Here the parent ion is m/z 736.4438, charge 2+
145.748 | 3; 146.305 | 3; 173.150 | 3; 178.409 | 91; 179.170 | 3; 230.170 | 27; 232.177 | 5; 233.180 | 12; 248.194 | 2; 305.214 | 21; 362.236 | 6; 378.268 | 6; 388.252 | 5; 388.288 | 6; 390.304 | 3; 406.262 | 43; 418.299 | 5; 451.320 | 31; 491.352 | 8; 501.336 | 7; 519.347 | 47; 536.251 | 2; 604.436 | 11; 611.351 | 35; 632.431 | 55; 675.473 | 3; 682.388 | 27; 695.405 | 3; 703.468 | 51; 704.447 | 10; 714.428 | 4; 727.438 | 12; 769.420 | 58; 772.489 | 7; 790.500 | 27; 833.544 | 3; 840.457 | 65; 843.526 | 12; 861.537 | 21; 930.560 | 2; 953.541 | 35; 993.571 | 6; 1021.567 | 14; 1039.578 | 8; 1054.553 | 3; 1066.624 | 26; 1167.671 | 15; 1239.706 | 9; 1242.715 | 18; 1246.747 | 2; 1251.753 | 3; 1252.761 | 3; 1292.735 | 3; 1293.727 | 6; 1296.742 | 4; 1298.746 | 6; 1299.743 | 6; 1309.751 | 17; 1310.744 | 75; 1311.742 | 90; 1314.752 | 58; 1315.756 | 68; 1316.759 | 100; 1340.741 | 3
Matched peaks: 451.320 y1 | 611.351 y2 | 682.388 y3 | 769.420 y4 | 840.457 y5 | 953.541 y6 | 1066.624 y7 | 406.262 b1 | 519.347 b2 | 632.431 b3 | 703.468 b4 | 790.500 b5 | 861.537 b6 | 1021.567 b7 | 501.336 b2-H2O | 772.489 b5-H2O | 843.526 b6-H2O | 378.268 a1 | 491.352 a2 | 604.436 a3 | 675.473 a4 | 833.544 a6 | 993.571 a7 | 727.438 p-H2O^2 | 305.214 whole tag
Likeliest peptide: [TMTpro]-TLLASAC[Carbamidomethyl]K[TMTpro], secure, 99%
Molecular formula: C52[13C]14H116N12[15N]4O18S | Monoisotopic mass: 1470.8725 Da | Precursor mass error: +0.4 ppm | Bonds covered: 7 of 7 | Source protein: Elongator complex protein 2 (ELP2, Q6IA86) | Residues: 580-587 | Taxon: Homo sapiens | Order taken from the database: none

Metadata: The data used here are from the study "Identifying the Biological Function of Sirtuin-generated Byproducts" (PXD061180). Sample source (organism): Homo sapiens. Sample conditions: strain: HCT116; material: cell lysate; extract: soluble fraction after 48-58 °C heat gradient; multiplexed treatments: water control, O-acetyl-ADP-ribose, ADP-ribose, nicotinamide, NAD, AMP (1 mM each). Peptides were produced with trypsin as the protease. Measured on Orbitrap Fusion Lumos (HCD).